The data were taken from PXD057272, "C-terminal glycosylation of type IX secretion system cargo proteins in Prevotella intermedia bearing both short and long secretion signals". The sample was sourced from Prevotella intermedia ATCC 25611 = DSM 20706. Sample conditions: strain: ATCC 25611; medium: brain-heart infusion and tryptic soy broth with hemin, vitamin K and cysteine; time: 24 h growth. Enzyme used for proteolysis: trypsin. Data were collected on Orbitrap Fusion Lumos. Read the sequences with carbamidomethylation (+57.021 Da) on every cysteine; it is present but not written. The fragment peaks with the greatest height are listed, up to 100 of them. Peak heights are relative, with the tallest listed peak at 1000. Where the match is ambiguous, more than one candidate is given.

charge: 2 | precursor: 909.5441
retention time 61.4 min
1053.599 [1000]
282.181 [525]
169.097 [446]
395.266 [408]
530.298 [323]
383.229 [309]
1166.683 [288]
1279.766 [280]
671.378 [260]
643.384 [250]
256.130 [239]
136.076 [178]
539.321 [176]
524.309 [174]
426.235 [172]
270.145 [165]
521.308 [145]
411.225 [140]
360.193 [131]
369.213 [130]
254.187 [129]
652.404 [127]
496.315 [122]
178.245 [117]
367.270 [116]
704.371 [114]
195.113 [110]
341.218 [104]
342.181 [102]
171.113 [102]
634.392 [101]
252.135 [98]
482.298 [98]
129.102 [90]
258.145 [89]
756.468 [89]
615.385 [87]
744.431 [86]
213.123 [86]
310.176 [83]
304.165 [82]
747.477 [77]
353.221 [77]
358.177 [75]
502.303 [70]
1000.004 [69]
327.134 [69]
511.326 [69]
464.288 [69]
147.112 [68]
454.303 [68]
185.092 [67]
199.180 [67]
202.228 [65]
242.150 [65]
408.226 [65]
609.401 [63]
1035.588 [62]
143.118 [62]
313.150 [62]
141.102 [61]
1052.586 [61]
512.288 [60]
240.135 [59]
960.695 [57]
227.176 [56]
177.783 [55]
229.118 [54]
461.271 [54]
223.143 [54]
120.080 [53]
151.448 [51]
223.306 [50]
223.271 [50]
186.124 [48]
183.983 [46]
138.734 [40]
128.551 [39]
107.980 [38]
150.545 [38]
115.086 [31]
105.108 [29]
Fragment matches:
- y1, 147.112
- y2, 310.176
- y3, 411.225
- y4, 524.309
- y5, 671.378
- y9, 1053.599
- y10, 1166.683
- y11, 1279.766
- b2, 171.113
- b3, 258.145
- b5, 426.235
- b6, 539.321
- b7, 652.404
- y1-H2O, 129.102
- y9-H2O, 1035.588
- b3-H2O, 240.135
- b5-H2O, 408.226
- b6-H2O, 521.308
- b7-H2O, 634.392
- b8-H2O, 747.477
- a2, 143.118
- a6, 511.326
- internal PTA-H2O, 252.135
- internal SPA, 256.130
- internal PTA, 270.145
- internal PAI, 282.181
- internal LSPA, 369.213
- internal IPTA, 383.229
- internal PAIL, 395.266
- internal PTAIF, 530.298
- internal PTAIFI, 643.384
- imm. F, 120.080
- imm. Y, 136.076
Peptide call: GLSPAILIPTAIFITYK, probability 99%
Modified residues: none | Elemental formula: C89H144N18O22 | Bonds covered: 11 of 16 | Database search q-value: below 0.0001 | Measured neutral mass: 1817.074 Da | Order taken from the database: G1-L2, P4-A5, P9-I12